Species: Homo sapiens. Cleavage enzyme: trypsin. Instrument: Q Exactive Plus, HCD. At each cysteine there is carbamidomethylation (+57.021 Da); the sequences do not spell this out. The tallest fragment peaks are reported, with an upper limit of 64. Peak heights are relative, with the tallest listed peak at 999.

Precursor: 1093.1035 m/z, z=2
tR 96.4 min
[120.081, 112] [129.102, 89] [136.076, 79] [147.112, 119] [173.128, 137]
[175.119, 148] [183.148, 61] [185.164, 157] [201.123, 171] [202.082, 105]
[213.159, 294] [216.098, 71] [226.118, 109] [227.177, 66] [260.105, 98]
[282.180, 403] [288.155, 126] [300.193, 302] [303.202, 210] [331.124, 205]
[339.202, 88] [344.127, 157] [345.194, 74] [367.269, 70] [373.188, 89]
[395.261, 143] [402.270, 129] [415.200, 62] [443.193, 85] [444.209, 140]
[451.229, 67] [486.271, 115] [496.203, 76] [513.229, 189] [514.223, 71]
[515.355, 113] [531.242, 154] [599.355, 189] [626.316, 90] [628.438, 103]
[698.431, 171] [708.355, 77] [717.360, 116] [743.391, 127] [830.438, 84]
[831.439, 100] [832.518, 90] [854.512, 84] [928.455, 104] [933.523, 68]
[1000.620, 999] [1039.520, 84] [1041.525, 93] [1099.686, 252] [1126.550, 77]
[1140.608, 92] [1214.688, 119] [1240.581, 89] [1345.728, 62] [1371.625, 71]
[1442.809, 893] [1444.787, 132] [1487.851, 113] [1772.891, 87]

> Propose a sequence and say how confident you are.
LVSISNEPMDVPAGFLLVGVK
Est. probability: 0.99

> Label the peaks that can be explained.
120.081,Imm-F
129.102,y(1)-H2O
147.112,y(1)
173.128,SI-CO internal
185.164,a(2)
201.123,SI internal
202.082,SN internal
213.159,b(2)
226.118,PAG internal
227.177,LL internal
282.180,b(3)-H2O
288.155,SIS internal
300.193,b(3)
303.202,y(3)
331.124,SNE internal
344.127,PMD internal
373.188,PAGF internal
395.261,b(4)-H2O
402.270,y(4)
443.193,PMDV internal
444.209,ISNE internal
486.271,PAGFL internal
515.355,y(5)
599.355,PAGFLL internal
628.438,y(6)
743.391,b(7)
1000.620,y(10)
1099.686,y(11)
1442.809,y(14)

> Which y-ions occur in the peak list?
y1, y3, y4, y5, y6, y10, y11 and y14.

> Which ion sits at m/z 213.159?
The signal at m/z 213.159 is annotated b(2): the first 2 residues (LV), charge 1+.